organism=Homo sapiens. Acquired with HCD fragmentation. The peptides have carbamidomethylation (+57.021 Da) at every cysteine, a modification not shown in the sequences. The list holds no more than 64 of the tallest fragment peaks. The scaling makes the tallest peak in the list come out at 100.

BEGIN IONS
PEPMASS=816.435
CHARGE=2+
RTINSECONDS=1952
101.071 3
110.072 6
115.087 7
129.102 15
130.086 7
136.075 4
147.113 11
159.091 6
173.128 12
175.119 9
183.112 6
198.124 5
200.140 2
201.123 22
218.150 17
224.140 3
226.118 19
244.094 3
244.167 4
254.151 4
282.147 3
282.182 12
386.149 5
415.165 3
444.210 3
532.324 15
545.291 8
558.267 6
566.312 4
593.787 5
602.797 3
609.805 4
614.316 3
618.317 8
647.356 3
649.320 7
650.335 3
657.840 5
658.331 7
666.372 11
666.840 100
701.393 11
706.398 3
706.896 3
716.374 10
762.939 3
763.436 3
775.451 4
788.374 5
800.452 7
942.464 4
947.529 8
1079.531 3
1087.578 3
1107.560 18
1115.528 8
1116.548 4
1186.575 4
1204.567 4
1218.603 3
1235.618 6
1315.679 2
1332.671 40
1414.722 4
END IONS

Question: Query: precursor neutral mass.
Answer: A neutral mass of 1630.855 Da follows from (m/z − 1.00728) × 2.

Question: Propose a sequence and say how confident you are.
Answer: LSVPQCFVRPTEAK
Match confidence: 0.99

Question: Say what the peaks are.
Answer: 101.07 (Imm-Q); 129.10 (y(1)-H2O); 130.09 (y(1)-NH3); 147.11 (y(1)); 173.13 (a(2)); 183.11 (b(2)-H2O); 198.12 (internal PQ-CO); 200.14 (y(2)-H2O); 201.12 (b(2)); 218.15 (y(2)); 226.12 (internal PQ); 282.18 (b(3)-H2O); 386.15 (internal PQC); 545.29 (y(5)); 609.81 (y(10)-NH3²⁺); 618.32 (y(10)²⁺); 657.84 (y(11)-H2O²⁺); 658.33 (y(11)-NH3²⁺); 666.84 (y(11)²⁺); 701.39 (y(6)); 716.37 (y(12)²⁺); 947.53 (y(8)); 1087.58 (b(9)); 1107.56 (y(9)); 1218.60 (y(10)-NH3); 1235.62 (y(10)); 1332.67 (y(11)); 1414.72 (b(12))

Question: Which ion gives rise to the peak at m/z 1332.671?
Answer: Peak m/z 1332.671 -> y(11): the last 11 residues (PQCFVRPTEAK), charge 1+.

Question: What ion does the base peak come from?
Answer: m/z: 666.840 | Ion: y(11)²⁺ | Description: the last 11 residues (PQCFVRPTEAK), charge 2+

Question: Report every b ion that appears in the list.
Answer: b2, b9 and b12.

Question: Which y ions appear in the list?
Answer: y1, y2, y5, y6, y8, y9, y10, y11 and y12.